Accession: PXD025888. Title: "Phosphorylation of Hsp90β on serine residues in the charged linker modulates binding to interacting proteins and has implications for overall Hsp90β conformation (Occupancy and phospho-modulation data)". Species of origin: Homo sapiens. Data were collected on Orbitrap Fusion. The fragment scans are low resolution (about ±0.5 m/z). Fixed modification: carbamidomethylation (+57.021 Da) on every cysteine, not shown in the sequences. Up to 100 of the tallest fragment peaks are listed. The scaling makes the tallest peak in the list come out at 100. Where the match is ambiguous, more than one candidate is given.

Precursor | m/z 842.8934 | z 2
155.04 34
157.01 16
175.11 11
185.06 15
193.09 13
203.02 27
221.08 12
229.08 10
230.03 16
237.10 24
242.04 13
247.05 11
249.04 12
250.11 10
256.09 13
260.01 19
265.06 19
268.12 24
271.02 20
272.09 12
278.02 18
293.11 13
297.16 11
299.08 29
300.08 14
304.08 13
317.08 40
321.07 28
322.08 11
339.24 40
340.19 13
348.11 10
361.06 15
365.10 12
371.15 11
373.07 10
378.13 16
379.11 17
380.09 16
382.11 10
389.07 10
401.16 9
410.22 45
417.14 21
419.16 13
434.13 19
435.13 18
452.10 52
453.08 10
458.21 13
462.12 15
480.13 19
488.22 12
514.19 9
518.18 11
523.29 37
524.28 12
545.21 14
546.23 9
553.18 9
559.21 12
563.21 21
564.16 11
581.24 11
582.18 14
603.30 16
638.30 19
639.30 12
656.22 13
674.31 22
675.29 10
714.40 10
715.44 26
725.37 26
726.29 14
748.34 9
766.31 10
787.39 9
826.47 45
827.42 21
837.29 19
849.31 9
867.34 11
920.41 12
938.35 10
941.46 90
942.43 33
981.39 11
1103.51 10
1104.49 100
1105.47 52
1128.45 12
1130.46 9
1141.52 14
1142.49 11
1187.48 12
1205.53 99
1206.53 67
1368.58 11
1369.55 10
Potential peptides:
  SDGGYTYDTSDLAAIK[Label:13C(6)15N(2)] [0.99]
PTMs: a heavy SILAC label on K16
Formula: C66[13C]6H109N15[15N]2O29
Precursor mass error: +0.2 ppm
Backbone bonds with an ion: 14 of 15
Neutral mass: 1683.772 Da
Annotation: 155.04 (y1) | 185.06 (b2-H2O) | 203.02 (b2) | 242.04 (b3-H2O) | 260.01 (b3) | 268.12 (y2) | 299.08 (b4-H2O) | 317.08 (b4) | 339.24 (y3) | 410.22 (y4) | 452.10 (a5) | 462.12 (b5-H2O) | 480.13 (b5) | 523.29 (y5) | 524.28 (y5 M+1) | 553.18 (a6) | 563.21 (b6-H2O) | 581.24 (b6) | 603.30 (y11++) | 638.30 (y6) | 725.37 (y7) | 826.47 (y8) | 827.42 (y8 M+1) | 941.46 (y9) | 942.43 (y9 M+1) | 1104.49 (y10) | 1105.47 (y10 M+1) | 1205.53 (y11) | 1206.53 (y11 M+1) | 1368.58 (y12) | 1369.55 (y12 M+1)